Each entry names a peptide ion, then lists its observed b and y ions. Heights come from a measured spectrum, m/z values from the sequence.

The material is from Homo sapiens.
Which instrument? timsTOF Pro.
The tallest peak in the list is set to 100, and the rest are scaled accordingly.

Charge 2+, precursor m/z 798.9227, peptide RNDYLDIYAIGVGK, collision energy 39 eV
'303.203': 57 (y3), '360.224': 58 (y4), '386.178': 100 (b3), '473.308': 57 (y5),
'544.345': 49 (y6), '549.242': 54 (b4), '662.326': 39 (b5), '707.409': 45 (y7),
'777.353': 50 (b6), '820.493': 46 (y8), '890.437': 96 (b7), '935.520': 26 (y9),
'1053.500': 11 (b8), '1124.537': 54 (b9), '1237.621': 25 (b10), '1294.643': 49 (b11),
'1393.711': 39 (b12), '1450.733': 36 (b13)

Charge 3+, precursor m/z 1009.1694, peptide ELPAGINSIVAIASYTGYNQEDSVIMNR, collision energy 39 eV
'289.162': 65 (y2), '340.187': 64 (b3), '411.224': 55 (b4), '420.202': 54 (y3),
'468.245': 55 (b5), '533.286': 100 (y4), '546.261': 51 (y9(2+)), '581.329': 23 (b6),
'632.355': 74 (y5), '684.814': 56 (y11(2+)), '719.387': 40 (y6), '763.849': 45 (y13(2+)),
'782.404': 42 (b8), '834.414': 40 (y7), '895.488': 43 (b9), '924.415': 69 (y16(2+)),
'963.456': 87 (y8), '994.557': 32 (b10), '1016.476': 63 (y18(2+)), '1065.594': 30 (b11),
'1066.010': 51 (y19(2+)), '1178.678': 39 (b12), '1205.558': 24 (y10), '1368.621': 27 (y11),
'1425.643': 11 (y12), '1526.690': 62 (y13)

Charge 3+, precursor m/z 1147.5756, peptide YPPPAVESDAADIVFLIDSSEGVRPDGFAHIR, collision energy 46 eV
'358.176': 91 (b3), '625.334': 67 (b6), '700.389': 74 (y6), '764.387': 100 (y14(2+)),
'912.469': 34 (y8), '1344.175': 71 (y25(2+)), '1590.802': 54 (y30(2+))